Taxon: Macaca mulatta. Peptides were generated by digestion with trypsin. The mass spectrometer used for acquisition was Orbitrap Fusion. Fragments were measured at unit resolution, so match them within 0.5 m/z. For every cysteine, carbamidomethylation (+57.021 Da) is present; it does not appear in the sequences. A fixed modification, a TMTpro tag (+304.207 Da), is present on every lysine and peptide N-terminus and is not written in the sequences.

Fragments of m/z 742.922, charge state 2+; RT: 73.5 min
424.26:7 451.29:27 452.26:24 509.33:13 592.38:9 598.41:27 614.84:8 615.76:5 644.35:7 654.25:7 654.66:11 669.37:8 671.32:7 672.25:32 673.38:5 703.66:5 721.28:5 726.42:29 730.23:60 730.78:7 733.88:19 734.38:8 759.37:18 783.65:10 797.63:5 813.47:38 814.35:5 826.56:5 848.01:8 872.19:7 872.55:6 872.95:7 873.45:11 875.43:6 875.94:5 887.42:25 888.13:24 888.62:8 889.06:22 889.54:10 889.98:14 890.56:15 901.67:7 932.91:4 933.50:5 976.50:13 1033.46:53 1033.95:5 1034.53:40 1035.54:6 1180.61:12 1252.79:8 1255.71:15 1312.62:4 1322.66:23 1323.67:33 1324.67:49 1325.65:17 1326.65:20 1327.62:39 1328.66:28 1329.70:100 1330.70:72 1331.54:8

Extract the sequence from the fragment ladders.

The precursor ion at m/z 742.922 carries charge 2+, so its neutral mass is 1483.829 Da.

Take water plus a proton (19.018) as the start and read the y series from the C-terminus:
y1 451.29: +432.27 = K(+304.21)
y2 598.41: +147.12 = F
y3 669.37: +70.96 = A
y4 726.42: +57.05 = G
y5 813.47: +87.05 = S
y6 976.50: +163.03 = Y
y7 1033.46: +56.96 = G
MH+ minus the last y ion: 451.38 = F with the terminal +304.21

b series, N-terminal end first, starting from the mass of a proton (1.007):
b1 452.26: +451.25 = F with the terminal +304.21
b2 509.33: +57.07 = G
b3 672.25: +162.92 = Y
b4 759.37: +87.12 = S
b? 887.42: +128.05 = maybe Q, or A + G; order not shown
(MH+ - H2O) less the final b ion: 579.41 = maybe F + K(+304.21), or K(+304.21) + M(+15.99); order not shown

Spectrum assigned to FGYSGAFK (calc. 1483.832 Da).

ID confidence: firm, 99%
Fragment ions:
1033.46 y7
813.47 y5
672.25 b3
726.42 y4
598.41 y2
451.29 y1
887.42 b6
452.26 b1
733.88 parent-H2O^2
759.37 b4
976.50 y6
509.33 b2
669.37 y3
644.35 a3
654.25 b3-H2O
424.26 a1
673.38 b3 isotope
814.35 y5 isotope